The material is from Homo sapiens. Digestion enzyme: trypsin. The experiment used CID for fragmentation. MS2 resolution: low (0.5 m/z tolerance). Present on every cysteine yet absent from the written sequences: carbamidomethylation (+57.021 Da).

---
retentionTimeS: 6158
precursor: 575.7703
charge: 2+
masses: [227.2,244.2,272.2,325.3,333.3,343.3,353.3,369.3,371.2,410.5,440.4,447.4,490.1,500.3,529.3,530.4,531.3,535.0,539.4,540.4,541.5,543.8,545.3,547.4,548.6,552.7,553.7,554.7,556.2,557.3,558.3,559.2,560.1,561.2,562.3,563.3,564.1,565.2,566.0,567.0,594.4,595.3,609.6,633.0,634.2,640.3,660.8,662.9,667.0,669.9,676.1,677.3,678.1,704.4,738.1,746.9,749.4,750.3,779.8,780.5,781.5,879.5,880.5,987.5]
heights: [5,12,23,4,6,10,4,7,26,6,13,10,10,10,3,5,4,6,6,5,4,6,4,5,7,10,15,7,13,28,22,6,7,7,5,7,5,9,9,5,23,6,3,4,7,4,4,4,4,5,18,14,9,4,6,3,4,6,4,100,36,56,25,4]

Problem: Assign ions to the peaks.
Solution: 333.3: y2 +WK; 447.4: y3 +N; 594.4: y4 +M[Oxidation]; 780.5: y5 +W; 879.5: y6 +V; 440.4: y6^2; 490.1: y7^2 +V; 272.2: b3 +DGV; 371.2: b4 +V; 557.3: b5 +W; 704.4: b6 +M[Oxidation]; 353.3: b4-H2O; 987.5: b8-NH3; 244.2: a3; 343.3: a4; 529.3: a5; 595.3: y4 isotope; 781.5: y5 isotope; 880.5: y6 isotope

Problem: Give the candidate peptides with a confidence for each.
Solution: DGVVWM[Oxidation]NWK (high)

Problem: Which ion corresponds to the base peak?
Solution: The annotation at m/z 780.5 is y5, which stands for the last 5 residues (WMNWK), charge 1+.